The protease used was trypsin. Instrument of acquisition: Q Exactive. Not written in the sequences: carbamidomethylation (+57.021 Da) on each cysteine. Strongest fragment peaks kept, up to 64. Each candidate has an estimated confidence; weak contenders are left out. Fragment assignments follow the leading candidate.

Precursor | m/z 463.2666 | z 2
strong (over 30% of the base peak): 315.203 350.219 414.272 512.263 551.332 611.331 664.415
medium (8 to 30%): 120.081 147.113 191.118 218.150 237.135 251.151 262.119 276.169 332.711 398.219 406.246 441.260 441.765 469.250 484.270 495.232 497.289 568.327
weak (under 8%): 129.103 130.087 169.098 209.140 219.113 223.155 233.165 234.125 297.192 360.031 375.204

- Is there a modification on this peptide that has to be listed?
  Yes. The peptide carries the following: carbamylation on the N-terminus.

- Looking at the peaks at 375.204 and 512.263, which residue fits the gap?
  Gap: 137.059 | Match: histidine (H) | Residue mass: 137.059

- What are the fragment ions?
  y1: 147.113
y2: 218.150
y3: 315.203
y4: 414.272
y5: 551.332
y5++: 276.169
y6: 664.415
y6++: 332.711
y7++: 406.246
b2: 262.119
b3: 375.204
b4: 512.263
b5: 611.331
y1-H2O: 129.103
y1-NH3: 130.087
y3-H2O: 297.192
a2: 234.125
a4: 484.270
internal-PA: 169.098
internal-HV-CO: 209.140
internal-LH-CO: 223.155
internal-HV: 237.135
internal-LH: 251.151
internal-LHV: 350.219
internal-FLH: 398.219
internal-FLHV: 497.289
F immonium: 120.081

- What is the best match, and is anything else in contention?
  #1 [+43.0058]-AFLHVPAK: 90%